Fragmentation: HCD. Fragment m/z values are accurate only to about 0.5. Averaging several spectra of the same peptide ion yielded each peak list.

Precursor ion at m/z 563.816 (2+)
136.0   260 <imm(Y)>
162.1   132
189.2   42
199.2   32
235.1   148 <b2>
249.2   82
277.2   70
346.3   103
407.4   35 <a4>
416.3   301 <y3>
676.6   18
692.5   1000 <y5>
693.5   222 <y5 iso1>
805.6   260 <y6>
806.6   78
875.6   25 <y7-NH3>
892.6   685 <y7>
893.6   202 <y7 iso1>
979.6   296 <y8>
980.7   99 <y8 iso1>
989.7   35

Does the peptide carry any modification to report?
Nope.

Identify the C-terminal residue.
Arginine, symbol R.

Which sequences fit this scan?
#1 FSSLYIIQR	confident

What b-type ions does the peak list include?
b2.

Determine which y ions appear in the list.
y3, y5, y6, y7 and y8.

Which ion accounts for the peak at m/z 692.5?
That's y5 at m/z 692.5, in other words the last 5 residues (YIIQR), charge 1+.